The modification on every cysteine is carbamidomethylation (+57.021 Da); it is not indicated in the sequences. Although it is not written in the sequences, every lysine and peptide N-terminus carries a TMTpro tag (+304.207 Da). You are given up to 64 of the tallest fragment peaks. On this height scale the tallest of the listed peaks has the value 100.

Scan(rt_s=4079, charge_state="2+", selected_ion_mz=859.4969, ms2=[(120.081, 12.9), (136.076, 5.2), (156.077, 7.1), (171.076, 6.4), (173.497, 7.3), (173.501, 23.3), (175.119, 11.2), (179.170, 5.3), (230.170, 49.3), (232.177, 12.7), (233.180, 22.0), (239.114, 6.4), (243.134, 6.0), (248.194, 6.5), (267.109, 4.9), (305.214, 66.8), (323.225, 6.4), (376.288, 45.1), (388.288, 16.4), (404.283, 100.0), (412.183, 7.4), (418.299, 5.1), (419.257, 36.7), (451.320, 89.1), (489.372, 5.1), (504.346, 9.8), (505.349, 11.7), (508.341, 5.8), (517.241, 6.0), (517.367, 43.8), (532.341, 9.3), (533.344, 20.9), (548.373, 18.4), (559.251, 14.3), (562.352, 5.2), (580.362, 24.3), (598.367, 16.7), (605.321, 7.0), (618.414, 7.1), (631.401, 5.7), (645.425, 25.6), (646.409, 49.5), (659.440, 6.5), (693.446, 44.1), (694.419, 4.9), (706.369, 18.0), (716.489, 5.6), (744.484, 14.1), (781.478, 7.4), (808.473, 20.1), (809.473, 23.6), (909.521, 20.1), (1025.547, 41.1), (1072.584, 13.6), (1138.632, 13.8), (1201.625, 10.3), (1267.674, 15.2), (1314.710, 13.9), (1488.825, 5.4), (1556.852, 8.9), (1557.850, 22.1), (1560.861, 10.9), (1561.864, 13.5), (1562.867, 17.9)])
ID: VIEYTDLEK [confident, 99%]
Formula: C66[13C]14H130N12[15N]4O24 | Calculated mass: 1716.9795 Da | Explained intensity: 56% | Backbone bonds with an ion: 8 of 8 | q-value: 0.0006 | Protein: ATP-binding cassette subfamily C member 4 (Abcc4, F1M3J4) | Organism: Rattus norvegicus
Ion assignments: {"451.320": "y1", "580.362": "y2", "693.446": "y3", "808.473": "y4", "909.521": "y5", "1072.584": "y6", "1201.625": "y7", "1314.710": "y8", "404.283": "b1", "517.367": "b2", "646.409": "b3", "809.473": "b4", "1025.547": "b6", "1138.632": "b7", "1267.674": "b8", "562.352": "y2-18", "376.288": "a1", "489.372": "a2", "618.414": "a3", "781.478": "a4", "243.134": "internal-IE", "136.076": "imm Y", "305.214": "intact tag"}

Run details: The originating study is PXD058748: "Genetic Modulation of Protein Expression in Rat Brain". In terms of species, the sample is from Rattus norvegicus. The sample: material: whole brain. Protein cleavage by trypsin. Instrument and fragmentation method: Orbitrap Fusion, HCD.